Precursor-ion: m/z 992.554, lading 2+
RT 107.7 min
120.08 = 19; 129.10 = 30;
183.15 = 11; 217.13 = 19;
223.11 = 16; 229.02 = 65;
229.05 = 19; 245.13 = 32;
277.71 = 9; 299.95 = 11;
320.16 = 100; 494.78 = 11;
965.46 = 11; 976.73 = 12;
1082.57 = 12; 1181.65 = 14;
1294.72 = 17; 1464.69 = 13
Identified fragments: 223.11 y2, 320.16 y3, 1082.57 b10, 1294.72 b12, 217.13 int(PF-CO), 245.13 int(PF), 120.08 Imm-F
Best match: KLPIDVTEGEVISLGLPFG [90%]
Mods: none; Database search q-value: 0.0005; Protein: Polypyrimidine tract-binding protein 1 (PTBP1, P26599); Location: 65-83; Taxon: Homo sapiens; Order not fixed by the main ion series: K1-E10, V11-I12, S13-L16, F18-G19

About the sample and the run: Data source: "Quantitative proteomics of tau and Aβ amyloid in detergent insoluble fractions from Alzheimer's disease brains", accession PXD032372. Sample source (organism): Homo sapiens. Proteins were digested with Lys-N. The fragmentation method was HCD, and the measurements were made on Orbitrap Eclipse.